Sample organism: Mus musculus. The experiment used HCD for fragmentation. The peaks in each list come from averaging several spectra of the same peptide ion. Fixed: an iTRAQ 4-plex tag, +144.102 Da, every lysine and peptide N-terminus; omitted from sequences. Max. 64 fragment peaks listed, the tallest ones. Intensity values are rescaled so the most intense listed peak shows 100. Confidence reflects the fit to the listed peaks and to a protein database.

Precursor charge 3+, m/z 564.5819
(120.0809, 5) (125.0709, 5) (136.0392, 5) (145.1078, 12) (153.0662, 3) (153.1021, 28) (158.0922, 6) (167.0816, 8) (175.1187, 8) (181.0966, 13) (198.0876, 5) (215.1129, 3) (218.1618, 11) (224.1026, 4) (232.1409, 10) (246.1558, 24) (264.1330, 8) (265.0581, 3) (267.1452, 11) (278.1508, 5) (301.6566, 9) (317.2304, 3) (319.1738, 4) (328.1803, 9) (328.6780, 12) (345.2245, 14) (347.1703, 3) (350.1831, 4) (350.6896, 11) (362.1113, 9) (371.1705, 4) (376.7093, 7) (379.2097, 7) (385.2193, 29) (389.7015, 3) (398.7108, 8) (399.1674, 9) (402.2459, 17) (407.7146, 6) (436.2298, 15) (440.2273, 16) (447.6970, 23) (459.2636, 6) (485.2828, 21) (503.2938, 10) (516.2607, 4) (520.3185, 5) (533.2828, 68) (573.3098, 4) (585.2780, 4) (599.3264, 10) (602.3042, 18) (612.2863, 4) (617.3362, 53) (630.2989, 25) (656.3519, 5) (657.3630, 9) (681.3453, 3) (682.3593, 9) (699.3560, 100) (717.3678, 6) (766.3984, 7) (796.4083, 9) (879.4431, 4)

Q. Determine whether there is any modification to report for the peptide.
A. Yes, this peptide carries phosphorylation on T6 and phosphorylation on S9.

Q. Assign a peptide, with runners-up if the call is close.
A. TVGTNT[+79.9663]PPS[+79.9663]PGFGR, almost certain

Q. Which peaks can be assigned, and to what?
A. Imm-F 120.0809 | cleaved tag 145.1078 | y1-NH3 158.0922 | y1 175.1187 | y2-NH3 215.1129 | a1 218.1618 | y2 232.1409 | b1 246.1558 | PS[+79.9663] internal 265.0581 | y5++ 267.1452 | y6-H3PO4++ 301.6566 | a2 317.2304 | b2 345.2245 | y7-H3PO4++ 350.1831 | PPS[+79.9663] internal 362.1113 | y3 379.2097 | y8-H3PO4++ 398.7108 | y7++ 399.1674 | b3 402.2459 | y4 436.2298 | y8++ 447.6970 | b4-H2O 485.2828 | b4 503.2938 | y5-NH3 516.2607 | y5 533.2828 | b5-H2O 599.3264 | y6-H3PO4 602.3042 | b5 617.3362 | y7-H3PO4 699.3560 | y8-H3PO4 796.4083

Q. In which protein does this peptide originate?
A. Tensin-1 (Tns1, E9Q0S6), residues 1338 to 1351.

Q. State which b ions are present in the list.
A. b1, b2, b3, b4 and b5.